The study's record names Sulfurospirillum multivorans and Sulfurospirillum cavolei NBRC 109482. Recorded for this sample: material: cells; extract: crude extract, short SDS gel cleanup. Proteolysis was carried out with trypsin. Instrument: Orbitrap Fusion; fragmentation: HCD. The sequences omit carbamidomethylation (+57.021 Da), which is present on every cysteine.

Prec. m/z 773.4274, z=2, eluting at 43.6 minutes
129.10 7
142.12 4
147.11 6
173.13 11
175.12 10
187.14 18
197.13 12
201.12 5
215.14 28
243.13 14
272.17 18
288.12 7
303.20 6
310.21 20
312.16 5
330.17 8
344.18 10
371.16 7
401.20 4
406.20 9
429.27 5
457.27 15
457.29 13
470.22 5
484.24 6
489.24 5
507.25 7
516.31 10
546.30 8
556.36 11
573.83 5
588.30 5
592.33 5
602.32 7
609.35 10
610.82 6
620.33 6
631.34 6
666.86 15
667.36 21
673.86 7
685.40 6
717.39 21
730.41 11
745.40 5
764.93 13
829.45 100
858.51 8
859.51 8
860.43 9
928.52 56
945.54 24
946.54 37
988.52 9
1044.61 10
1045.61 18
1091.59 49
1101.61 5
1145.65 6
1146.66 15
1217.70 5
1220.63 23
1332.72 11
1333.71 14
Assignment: ITDATVSKVDELVR - very strong, 99%
Chemical formula: C66H116N18O24
Monoisotopic mass: 1544.8410 Da
Error: -0.5 ppm
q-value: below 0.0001
Species: Sulfurospirillum multivorans
Peaks accounted for: 175.12 y1, 187.14 a2, 197.13 b2-H2O, 215.14 b2, 288.12 internal-TDA, 312.16 b3-H2O, 330.17 b3, 401.20 b4, 484.24 b5-H2O, 516.31 y4, 631.34 y5, 730.41 y6, 858.51 y7, 859.51 y7 iso1, 945.54 y8, 1044.61 y9, 1145.65 y10